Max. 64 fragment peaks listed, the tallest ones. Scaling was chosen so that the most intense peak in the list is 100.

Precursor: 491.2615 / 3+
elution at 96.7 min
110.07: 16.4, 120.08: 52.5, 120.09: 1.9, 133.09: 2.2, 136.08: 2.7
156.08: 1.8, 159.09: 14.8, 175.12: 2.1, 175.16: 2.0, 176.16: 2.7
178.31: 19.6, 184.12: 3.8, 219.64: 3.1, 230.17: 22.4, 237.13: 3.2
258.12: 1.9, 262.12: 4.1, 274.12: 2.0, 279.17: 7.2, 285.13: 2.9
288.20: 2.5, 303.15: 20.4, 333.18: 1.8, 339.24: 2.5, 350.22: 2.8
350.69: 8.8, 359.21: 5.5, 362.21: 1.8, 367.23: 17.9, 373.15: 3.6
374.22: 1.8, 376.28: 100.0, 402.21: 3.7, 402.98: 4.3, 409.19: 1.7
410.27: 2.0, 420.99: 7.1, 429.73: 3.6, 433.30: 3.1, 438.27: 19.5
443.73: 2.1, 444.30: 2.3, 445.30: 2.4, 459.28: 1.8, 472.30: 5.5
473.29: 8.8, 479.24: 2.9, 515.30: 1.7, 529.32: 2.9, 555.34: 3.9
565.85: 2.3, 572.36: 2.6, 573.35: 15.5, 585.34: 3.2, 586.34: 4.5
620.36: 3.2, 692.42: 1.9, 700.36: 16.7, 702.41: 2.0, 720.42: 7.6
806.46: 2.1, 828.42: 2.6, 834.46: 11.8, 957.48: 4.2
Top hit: [+229.1629]-HAFDWALVHF, 99%
Modified residues: a TMT 6/10/11-plex tag on the N-terminus | Bond coverage: 8 of 9 | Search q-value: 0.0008 | Termini: one end was not made by the enzyme
Fragment assignments: 110.07 (H immonium), 120.08 (F immonium), 159.09 (W immonium), 184.12 (b1^2), 219.64 (b2^2), 230.17 (cleaved tag), 237.13 (internal VH), 258.12 (internal WA), 285.13 (y2-H2O), 303.15 (y2), 339.24 (a1), 350.22 (internal LVH), 350.69 (b4^2), 367.23 (b1), 373.15 (internal DWA), 402.21 (y3), 410.27 (a2), 438.27 (b2), 443.73 (b5^2), 479.24 (b6^2), 515.30 (y4), 585.34 (b3), 586.34 (y5), 700.36 (b4), 957.48 (b6)

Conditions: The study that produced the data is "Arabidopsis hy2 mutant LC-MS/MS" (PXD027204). The sample originates from Arabidopsis thaliana. Seedlings lysed in urea/SDS buffer, FASP digestion, TMT6 labelling, offline pre-fractionation on Ultimate 3000, nano-LC-MS/MS on Orbitrap Fusion Lumos with EASY-nLC; Proteome Discoverer 2.1 and Scaffold Q+. Recorded for this sample: strain: Col-4; material: seedlings; genotype: wild type; medium: half-strength Murashige and Skoog, 1% sucrose, agar; fraction: 5. Digestion was done with trypsin. MS/MS on Orbitrap Fusion Lumos, fragmentation by HCD.